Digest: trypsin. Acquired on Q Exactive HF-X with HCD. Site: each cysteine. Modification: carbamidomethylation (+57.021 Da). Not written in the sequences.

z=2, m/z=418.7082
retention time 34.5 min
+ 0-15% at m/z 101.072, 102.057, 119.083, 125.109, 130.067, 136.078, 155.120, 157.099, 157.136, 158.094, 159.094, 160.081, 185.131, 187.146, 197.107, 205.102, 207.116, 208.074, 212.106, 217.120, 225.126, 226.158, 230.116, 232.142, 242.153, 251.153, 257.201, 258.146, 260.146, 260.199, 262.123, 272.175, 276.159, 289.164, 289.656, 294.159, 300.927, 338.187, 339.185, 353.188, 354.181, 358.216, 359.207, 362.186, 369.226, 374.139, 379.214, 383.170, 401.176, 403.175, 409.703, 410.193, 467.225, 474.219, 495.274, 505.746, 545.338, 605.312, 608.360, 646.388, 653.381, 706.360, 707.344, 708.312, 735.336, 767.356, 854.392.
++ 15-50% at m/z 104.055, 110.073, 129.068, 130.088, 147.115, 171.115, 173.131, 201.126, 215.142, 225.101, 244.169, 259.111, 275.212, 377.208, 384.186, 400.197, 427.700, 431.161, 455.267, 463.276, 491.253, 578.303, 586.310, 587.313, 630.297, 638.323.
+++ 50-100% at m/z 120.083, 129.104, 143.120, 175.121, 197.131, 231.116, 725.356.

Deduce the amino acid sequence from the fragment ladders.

A precursor at m/z 418.7082 with charge 2+ means a neutral mass of 835.402 Da.

y-ion series, C-terminus onward, starting at 19.018 (water plus a proton):
y1 147.115: +128.097 = K
y2 275.212: +128.097 = K
y4 463.276: +188.064 = possibly G + M, or S + T
y5 578.303: +115.027 = D
Taking the last y ion from MH+ leaves 258.11 = an unassigned stretch

b ions in order from the N-terminus, measured from a proton (1.007):
b2 259.111: +258.104 = perhaps E + E
b3 374.139: +115.028 = D
b4 431.161: +57.022 = G
From the last b ion to the whole peptide (MH+ - H2O): 387.24 = an unassigned stretch

Across the two ladders, b 431.161 to the complement of y 275.212: 131.04 = M

Partial sequence: {258.104}DGMKK.

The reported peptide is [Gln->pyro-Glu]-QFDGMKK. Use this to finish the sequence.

[Gln->pyro-Glu]-QF accounts for the 258.104 gap (calc. 258.100).
Its calculated mass is 835.390 Da, and the precursor gives 835.402.

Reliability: 99%
Peak identities: 101.072 imm Q | 104.055 imm M | 120.083 imm F | 129.104 y1-H2O | 130.088 y1-NH3 | 147.115 y1 | 231.116 a2 | 232.142 y4²⁺ | 257.201 y2-H2O | 259.111 b2 | 275.212 y2 | 289.656 y5²⁺ | 354.181 y6-H2O²⁺ | 374.139 b3 | 409.703 precursor-H2O²⁺ | 410.193 precursor-NH3²⁺ | 431.161 b4 | 463.276 y4 | 578.303 y5